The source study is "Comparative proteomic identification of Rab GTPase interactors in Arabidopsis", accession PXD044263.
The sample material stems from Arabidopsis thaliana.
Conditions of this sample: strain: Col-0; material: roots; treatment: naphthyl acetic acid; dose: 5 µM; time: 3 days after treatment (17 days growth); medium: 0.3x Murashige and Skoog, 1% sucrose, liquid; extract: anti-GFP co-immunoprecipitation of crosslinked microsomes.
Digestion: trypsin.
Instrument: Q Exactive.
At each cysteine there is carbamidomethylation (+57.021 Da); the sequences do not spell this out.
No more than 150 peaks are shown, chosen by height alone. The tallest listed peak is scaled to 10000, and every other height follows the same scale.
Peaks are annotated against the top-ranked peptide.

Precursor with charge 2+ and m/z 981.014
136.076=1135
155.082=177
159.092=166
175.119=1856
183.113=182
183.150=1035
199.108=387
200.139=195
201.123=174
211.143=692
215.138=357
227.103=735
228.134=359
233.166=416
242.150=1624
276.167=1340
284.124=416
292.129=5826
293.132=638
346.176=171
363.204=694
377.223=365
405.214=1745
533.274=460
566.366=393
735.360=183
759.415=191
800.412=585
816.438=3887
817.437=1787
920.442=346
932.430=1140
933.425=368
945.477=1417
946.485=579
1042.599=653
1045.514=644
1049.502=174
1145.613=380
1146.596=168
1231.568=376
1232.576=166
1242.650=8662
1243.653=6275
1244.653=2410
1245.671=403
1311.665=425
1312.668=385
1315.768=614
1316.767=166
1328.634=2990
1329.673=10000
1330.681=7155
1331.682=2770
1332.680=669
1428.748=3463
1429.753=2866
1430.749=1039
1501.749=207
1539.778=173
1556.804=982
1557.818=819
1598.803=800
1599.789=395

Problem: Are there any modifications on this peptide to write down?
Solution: No, none.

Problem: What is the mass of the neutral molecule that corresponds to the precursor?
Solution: Subtract 1.00728 from the m/z and multiply the result by 2: 1960.013 Da.

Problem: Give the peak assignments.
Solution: 175.119 -> y1 +R, 759.415 -> y6, 945.477 -> y8 +EG, 1145.613 -> y10 +SI, 1242.650 -> y11 +P, 1329.673 -> y12 +S, 1428.748 -> y13 +V, 1556.804 -> y14 +Q, 292.129 -> b3 +SGF, 405.214 -> b4 +L, 533.274 -> b5 +Q, 816.438 -> b8 +VSP, 1311.665 -> y12-H2O, 1539.778 -> y14-NH3, 155.082 -> internal-GP, 183.113 -> internal-SI-H2O, 200.139 -> internal-QV-CO, 201.123 -> internal-SI, 228.134 -> internal-QV, 242.150 -> internal-LQ, 284.124 -> internal-EGP, 159.092 -> immonium W, 293.132 -> b3 M+1, 817.437 -> b8 M+1, 946.485 -> y8 M+1, 1243.653 -> y11 M+1, 1244.653 -> y11 M+2, 1312.668 -> y12-H2O M+1, 1330.681 -> y12 M+1, 1331.682 -> y12 M+2, 1332.680 -> y12 M+3, 1429.753 -> y13 M+1, 1430.749 -> y13 M+2, 1557.818 -> y14 M+1

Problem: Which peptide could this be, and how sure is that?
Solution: SGFLQVSPSIEGPWTTVR [0.99]

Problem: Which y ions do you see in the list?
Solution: y1, y6, y8, y10, y11, y12, y13 and y14.